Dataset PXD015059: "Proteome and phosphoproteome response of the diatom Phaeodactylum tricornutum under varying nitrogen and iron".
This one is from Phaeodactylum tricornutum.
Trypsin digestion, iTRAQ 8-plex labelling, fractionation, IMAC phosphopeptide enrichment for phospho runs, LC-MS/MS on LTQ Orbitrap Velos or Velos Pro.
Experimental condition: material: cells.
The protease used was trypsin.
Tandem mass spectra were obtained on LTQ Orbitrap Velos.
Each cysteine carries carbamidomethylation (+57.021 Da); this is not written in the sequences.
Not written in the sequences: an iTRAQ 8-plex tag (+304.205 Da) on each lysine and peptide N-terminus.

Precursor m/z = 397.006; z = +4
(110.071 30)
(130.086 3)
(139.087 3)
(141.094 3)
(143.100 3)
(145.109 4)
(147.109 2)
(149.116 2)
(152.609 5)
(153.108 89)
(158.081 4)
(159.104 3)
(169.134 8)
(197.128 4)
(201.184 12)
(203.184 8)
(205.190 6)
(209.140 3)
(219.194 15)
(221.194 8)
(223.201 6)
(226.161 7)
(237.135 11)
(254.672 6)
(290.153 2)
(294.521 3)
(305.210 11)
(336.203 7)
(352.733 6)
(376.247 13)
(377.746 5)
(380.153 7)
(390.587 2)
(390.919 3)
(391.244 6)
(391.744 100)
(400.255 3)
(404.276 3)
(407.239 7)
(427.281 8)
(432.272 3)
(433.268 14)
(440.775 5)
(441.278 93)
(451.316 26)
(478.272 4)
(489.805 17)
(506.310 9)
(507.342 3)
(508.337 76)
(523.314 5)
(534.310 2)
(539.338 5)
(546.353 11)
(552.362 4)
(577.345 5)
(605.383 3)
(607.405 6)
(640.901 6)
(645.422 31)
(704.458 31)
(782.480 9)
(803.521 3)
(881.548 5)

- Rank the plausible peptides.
  AGIVHVPVGK [secure]

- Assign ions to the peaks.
  451.316 y1, 226.161 y1^2, 508.337 y2, 254.672 y2^2, 607.405 y3, 704.458 y4, 352.733 y4^2, 803.521 y5, 605.383 y9^2, 376.247 b1, 433.268 b2, 546.353 b3, 645.422 b4, 782.480 b5, 391.744 b5^2, 881.548 b6, 441.278 b6^2, 489.805 b7^2, 539.338 b8^2, 432.272 b6-H2O^2, 169.134 internal-VP-CO, 197.128 internal-VP, 209.140 internal-VH-CO, 237.135 internal-VH, 336.203 internal-VHV, 407.239 internal-GIVH, 110.071 H immonium, 305.210 whole tag

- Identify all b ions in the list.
  b1, b2, b3, b4, b5, b6, b7 and b8.

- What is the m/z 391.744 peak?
  Peak m/z 391.744 -> b5^2: the first 5 residues (AGIVH), charge 2+.